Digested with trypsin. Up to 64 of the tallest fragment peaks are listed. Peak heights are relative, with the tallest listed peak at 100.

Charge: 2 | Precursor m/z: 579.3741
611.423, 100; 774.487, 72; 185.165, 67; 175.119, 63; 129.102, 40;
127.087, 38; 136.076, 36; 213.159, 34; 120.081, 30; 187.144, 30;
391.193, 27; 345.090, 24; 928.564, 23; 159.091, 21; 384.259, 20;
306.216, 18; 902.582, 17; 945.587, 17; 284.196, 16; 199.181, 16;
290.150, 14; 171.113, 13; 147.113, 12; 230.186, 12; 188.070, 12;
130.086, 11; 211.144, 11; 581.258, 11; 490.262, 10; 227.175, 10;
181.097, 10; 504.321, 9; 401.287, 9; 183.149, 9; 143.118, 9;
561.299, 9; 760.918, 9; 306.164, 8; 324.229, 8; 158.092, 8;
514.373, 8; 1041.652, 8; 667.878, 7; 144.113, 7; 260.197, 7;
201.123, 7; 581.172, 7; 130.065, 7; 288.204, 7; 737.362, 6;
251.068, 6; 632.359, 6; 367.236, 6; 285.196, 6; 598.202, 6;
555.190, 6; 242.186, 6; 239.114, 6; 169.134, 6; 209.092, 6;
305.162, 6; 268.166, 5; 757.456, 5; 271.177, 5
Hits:
  VLK(+43.01)YPLLLR (0.90)
Modified residues: carbamylation on K3
Elemental formula: C56H96N14O12
Theoretical neutral mass: 1156.7332 Da
Intensity explained: 53%
Bonds covered: 7 of 8
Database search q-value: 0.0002
Protein match: Uncharacterized protein (PTSG_00831, F2TXL5)
Neutral mass: 1156.734 Da
Peaks accounted for:
mz,ion
136.076,Imm-Y
158.092,y1-NH3
175.119,y1
183.149,int PL-CO
185.165,a2
199.181,int LL-CO
211.144,int PL
213.159,b2
227.175,int LL
271.177,y2-NH3
288.204,y2
306.216,y5++
324.229,int PLL
367.236,b3-NH3
384.259,b3
401.287,y3
514.373,y4
611.423,y5
757.456,b6
774.487,y6
928.564,y7-NH3
945.587,y7
1041.652,y8-NH3